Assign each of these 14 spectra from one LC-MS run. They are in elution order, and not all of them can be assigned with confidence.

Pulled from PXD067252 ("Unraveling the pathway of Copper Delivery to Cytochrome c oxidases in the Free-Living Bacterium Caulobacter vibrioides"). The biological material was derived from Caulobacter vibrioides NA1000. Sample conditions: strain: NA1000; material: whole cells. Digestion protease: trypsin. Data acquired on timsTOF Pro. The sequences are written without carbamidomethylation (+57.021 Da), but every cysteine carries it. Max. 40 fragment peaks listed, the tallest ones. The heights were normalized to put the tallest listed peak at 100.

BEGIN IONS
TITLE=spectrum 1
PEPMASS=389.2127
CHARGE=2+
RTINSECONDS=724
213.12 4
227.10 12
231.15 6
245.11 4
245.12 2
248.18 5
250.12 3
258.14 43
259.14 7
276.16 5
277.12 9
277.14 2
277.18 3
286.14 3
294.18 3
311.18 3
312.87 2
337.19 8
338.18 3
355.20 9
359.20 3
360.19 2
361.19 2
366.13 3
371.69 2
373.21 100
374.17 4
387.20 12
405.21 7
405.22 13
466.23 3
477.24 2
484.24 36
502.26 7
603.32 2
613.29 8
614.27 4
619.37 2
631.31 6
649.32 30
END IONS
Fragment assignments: none
Candidate: no reliable match

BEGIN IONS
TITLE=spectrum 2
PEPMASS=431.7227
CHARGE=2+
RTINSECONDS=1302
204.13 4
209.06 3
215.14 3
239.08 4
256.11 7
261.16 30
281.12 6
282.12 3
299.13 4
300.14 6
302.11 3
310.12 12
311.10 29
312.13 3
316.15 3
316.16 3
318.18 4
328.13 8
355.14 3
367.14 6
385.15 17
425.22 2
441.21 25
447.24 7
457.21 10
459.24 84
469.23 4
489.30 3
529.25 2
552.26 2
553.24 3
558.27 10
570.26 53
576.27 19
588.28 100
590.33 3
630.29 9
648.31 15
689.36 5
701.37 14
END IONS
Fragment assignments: none
Candidate: no confident match

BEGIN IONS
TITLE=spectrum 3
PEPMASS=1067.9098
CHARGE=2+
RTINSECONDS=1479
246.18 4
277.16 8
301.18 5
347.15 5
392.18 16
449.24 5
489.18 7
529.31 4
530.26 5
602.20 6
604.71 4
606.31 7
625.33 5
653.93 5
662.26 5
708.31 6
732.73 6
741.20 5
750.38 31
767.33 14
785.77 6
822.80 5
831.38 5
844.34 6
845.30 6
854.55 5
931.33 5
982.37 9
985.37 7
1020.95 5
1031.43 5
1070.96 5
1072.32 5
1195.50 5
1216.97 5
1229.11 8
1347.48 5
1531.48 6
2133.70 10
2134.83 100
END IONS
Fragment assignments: y17^2 (822.80), b2 (277.16), b3 (392.18), b6 (708.31), b9 (982.37), y16-NH3^2 (785.77), b5-H2O (530.26), parent (2134.83)
Candidate: IYDVGCGGCGGCGGCGACVAK
Posterior probability: 0.80
Other candidates: something else [0.20]

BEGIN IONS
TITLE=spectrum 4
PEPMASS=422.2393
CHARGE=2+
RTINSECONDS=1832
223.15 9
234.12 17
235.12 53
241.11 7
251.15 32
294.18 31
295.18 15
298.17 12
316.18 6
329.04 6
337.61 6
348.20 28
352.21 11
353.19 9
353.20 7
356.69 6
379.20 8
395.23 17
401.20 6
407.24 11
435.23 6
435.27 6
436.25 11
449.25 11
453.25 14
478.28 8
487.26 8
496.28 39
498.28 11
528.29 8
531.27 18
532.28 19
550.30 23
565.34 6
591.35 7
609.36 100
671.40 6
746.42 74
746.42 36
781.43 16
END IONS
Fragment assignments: none
Candidate: no reliable match

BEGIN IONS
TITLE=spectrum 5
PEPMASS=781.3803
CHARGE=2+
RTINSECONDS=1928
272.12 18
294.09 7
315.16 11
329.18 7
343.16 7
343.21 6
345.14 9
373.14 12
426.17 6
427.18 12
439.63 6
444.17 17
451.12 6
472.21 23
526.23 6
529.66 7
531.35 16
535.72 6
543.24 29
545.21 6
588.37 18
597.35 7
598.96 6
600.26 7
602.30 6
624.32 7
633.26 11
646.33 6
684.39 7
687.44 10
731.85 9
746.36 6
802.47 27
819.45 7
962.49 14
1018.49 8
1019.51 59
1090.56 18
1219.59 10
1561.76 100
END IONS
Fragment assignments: none
Candidate: no reliable match

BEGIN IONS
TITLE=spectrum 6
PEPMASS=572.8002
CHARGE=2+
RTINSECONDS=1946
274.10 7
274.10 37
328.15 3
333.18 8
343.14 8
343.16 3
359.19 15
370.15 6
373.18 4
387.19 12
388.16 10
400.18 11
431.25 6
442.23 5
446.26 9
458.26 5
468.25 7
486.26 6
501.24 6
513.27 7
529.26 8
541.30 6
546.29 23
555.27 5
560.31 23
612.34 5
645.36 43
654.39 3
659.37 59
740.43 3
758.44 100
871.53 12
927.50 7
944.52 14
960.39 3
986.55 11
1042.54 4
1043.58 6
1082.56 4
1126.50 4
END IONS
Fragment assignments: none
Candidate: unassigned

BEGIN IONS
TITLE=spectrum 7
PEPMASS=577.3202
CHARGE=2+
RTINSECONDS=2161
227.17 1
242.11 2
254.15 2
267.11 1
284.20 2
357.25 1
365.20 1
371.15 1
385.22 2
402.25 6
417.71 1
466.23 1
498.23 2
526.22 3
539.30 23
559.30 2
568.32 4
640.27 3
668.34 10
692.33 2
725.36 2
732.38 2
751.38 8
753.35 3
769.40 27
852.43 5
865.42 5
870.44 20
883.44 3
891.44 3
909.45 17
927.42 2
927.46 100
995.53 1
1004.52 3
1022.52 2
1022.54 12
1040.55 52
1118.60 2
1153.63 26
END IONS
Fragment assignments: none
Candidate: unassigned

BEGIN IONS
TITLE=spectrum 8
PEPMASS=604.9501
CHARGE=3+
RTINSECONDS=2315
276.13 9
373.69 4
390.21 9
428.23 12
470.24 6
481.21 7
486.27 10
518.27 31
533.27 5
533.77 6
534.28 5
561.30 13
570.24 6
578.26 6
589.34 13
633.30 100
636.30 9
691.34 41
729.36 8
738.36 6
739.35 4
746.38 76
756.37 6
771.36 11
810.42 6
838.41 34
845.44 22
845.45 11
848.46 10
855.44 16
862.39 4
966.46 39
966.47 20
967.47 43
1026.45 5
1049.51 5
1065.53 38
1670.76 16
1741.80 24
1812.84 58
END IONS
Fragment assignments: none
Candidate: no reliable match
Several fragments fit a peptide of similar m/z: DLDHPIFQVIDQQSR/3 at m/z 604.31, with y3 (390.21), b4 (481.21), y4 (518.27), b5 (578.26), y5 (633.30), b6 (691.34), y6 (746.38), b7 (838.41), y7 (845.44), b8 (966.47), b9 (1065.53)

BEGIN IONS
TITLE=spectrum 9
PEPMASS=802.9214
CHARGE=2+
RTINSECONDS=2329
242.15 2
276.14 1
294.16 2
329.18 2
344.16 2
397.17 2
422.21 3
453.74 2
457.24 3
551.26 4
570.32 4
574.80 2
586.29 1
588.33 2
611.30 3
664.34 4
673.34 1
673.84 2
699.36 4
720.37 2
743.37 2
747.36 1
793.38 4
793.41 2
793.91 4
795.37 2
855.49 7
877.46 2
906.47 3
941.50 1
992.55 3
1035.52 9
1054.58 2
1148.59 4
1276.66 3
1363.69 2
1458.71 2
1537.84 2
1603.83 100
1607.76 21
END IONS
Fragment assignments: none
Candidate: no peptide assigned

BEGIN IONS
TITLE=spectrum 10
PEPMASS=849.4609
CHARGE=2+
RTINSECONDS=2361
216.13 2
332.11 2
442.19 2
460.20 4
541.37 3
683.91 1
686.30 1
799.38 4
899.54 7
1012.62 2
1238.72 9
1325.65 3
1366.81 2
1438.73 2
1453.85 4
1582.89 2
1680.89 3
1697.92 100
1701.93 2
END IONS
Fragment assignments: none
Candidate: no peptide assigned

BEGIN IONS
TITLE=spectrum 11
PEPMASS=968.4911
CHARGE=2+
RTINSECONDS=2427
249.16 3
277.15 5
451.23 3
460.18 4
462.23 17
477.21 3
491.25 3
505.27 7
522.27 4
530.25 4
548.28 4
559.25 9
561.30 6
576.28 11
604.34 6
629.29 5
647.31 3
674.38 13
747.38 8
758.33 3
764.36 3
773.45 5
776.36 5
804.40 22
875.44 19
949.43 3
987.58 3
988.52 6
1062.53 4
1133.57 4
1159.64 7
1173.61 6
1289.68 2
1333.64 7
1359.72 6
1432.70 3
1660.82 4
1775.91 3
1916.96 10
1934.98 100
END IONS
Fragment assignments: y4 (462.23), y5 (561.30), y6 (674.38), y7 (773.45), y9 (987.58), y11 (1159.64), y13 (1359.72), b5 (477.21), b6 (576.28), b7 (647.31), b8 (776.36), b5-NH3 (460.18), b6-NH3 (559.25), a6 (548.28), parent (1934.98)
Candidate: TGFGNVAEGDTLVLVGETR as its M+1 isotope
Posterior probability: 0.90
Modified residues: none | Formula: C83H135N23O30 | Bond coverage: 9 of 18

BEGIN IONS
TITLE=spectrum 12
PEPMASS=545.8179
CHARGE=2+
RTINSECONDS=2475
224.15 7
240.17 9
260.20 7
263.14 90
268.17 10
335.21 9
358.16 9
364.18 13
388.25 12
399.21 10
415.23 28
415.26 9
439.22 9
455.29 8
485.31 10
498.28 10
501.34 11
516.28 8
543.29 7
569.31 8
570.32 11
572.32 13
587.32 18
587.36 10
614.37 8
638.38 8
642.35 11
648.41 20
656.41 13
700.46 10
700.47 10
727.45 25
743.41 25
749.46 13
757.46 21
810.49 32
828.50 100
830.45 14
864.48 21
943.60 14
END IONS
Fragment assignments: y6 (656.41), y7 (727.45), b3 (364.18)
Candidate: SYLAIPVATR
Posterior probability: 0.45
Other candidates: something else [0.55]
Apparently also in the isolation window: GGLDTFLLGAK/2 at m/z 546.31, with y4 (388.25), y5 (501.34), y6 (648.41), y8 (864.48)

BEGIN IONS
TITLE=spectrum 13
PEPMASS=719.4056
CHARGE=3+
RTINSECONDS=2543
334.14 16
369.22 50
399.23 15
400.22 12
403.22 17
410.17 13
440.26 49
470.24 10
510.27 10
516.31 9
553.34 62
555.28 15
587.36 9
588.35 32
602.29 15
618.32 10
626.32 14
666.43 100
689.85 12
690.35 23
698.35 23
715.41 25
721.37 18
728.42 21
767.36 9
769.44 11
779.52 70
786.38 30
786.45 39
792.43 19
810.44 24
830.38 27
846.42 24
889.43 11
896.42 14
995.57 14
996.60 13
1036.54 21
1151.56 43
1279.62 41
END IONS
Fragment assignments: none
Candidate: unassigned
Several fragments fit a peptide of similar m/z: VDAVISHNSIDQVILIAPPR/3 at m/z 719.74, with y3 (369.22), y4 (440.26), y5 (553.34), y6 (666.43), y7 (779.52), b10 (1036.54), b12 (1279.62)

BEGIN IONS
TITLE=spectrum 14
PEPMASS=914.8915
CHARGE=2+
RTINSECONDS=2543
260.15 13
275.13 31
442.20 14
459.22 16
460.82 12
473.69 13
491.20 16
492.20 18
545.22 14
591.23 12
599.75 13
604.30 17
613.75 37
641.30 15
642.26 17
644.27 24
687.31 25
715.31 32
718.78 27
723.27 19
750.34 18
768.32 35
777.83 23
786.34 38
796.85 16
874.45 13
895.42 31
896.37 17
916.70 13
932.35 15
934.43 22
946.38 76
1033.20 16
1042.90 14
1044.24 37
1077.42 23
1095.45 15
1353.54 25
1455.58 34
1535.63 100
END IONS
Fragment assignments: none
Candidate: no reliable match
Several fragments fit a peptide of similar m/z: TPDQAMAACMFETVGQA/2 at m/z 914.39, with y3 (275.13), y6 (604.30), b6 (644.27), b7 (715.31), b9 (946.38), b10 (1077.42), b12 (1353.54)